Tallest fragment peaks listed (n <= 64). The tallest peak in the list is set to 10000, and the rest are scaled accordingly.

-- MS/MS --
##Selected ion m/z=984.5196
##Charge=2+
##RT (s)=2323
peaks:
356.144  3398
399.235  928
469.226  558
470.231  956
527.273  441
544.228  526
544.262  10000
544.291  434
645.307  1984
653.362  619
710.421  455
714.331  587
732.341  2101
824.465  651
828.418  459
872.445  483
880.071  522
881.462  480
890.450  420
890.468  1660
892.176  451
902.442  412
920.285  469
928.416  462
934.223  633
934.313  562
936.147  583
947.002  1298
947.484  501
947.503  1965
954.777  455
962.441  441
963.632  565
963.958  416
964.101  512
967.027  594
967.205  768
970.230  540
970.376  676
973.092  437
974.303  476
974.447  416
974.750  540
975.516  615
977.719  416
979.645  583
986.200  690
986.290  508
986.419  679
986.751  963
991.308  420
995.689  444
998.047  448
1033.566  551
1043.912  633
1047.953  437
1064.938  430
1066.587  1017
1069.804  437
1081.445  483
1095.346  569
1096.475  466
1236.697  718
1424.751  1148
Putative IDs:
1. ELRPTLNELGISTPEELG: 0.99
Modified residues: none
Chemical formula: C85H142N22O31
Theoretical neutral mass: 1967.0211 Da
Matched intensity: 56%
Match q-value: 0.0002
Protein's organism: Mus musculus
Observed mass: 1967.025 Da
Order taken from the database: E1-R3, P4-L6, E8-L9, G10-I11, P14-E16
Peak annotations: 356.14 (int. PEE); 399.24 (b3); 469.23 (int. PEEL); 544.26 (y5); 645.31 (y6); 653.36 (b12-H2O^2); 710.42 (b6); 714.33 (y7-H2O); 732.34 (y7); 824.47 (b7); 881.46 (b16-H2O^2); 890.47 (b16^2); 902.44 (y9); 947.00 (b17^2); 947.50 (b17^2 M+1); 975.52 (precursor-H2O^2); 1066.59 (b9); 1236.70 (b11); 1424.75 (b13)

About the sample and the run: The sample comes from Mus musculus. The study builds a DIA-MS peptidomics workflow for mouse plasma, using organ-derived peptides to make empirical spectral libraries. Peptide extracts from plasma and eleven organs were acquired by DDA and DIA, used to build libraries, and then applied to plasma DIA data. Sample conditions: material: kidney; extract: endogenous peptide extract. Enzyme field: none; sample not digested. Source instrument: timsTOF HT.